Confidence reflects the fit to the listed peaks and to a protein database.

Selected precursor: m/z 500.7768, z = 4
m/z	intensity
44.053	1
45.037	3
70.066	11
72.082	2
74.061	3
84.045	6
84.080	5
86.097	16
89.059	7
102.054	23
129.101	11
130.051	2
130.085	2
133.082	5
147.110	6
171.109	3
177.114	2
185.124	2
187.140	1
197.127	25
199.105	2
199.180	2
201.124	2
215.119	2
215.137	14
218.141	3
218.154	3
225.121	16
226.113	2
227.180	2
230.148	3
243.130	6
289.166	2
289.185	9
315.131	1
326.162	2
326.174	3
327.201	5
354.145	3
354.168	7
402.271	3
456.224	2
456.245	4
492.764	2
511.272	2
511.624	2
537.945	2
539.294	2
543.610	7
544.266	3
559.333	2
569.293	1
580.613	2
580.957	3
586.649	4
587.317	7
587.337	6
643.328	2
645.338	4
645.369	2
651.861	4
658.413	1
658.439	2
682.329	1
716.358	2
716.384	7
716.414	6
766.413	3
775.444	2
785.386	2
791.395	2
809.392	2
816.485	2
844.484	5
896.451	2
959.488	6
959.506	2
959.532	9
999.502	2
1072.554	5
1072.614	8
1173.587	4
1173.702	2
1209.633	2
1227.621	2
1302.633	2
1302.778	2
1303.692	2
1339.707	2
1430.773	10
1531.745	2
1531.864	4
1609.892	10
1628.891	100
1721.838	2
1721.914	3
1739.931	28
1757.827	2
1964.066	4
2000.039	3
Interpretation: ELEPTKETLDKANEIAAK [secure, 99%]
Molecular formula: C86H146N22O32; Calculated mass: 1999.0474 Da; Share of listed intensity explained: 68%; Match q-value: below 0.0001; Neutral mass: 1999.078 Da; Order taken from the database: E1-L2, N13-E14
Identified fragments: 70.066: imm. P; 74.061: y1^2; 84.045: imm. E-H2O; 84.080: imm. K-NH3; 86.097: imm. L/I; 102.054: a1; 129.101: y1-H2O; 130.085: y1-NH3; 147.110: y1; 171.109: int. PT-CO; 185.124: int. IA; 199.105: int. PT; 201.124: y2-NH3; 215.137: a2; 218.154: y2; 225.121: b2-H2O; 230.148: int. TK; 243.130: b2; 289.185: y3; 315.131: int. ANE; 327.201: int. PTK; 354.168: b3-H2O; 402.271: y4; 456.224: b8-NH3^2; 456.245: int. EPTK; 511.272: y14^3; 543.610: y15^3; 586.649: y16^3; 587.317: y11^2; 643.328: y12-NH3^2; 645.369: y6; 651.861: y12^2; 716.384: y7; 766.413: y14^2; 791.395: b14-NH3^2; 809.392: b7-H2O; 844.484: y8; 959.506: y9; 1072.614: y10; 1302.633: y12; 1430.773: y13; 1531.864: y14; 1628.891: y15; 1739.931: y16-H2O; 2000.039: parent

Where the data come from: Cells removed by repeated centrifugation and 0.45 µm filtration; vesicles pelleted by ultracentrifugation. Pellets lysed by pressure in n-propanol/ammonium bicarbonate; pressure-cycling trypsin digestion; C18 nano-LC 180 min gradient, TripleTOF 5600 data-dependent MS/MS. Conditions of this sample: organism: Lactobacillus reuteri; strain: ATCC 23272; material: cell pellet; time: 60 h growth; medium: MRS broth, anaerobic. enzyme=trypsin. The mass spectrometer was TripleTOF 5600.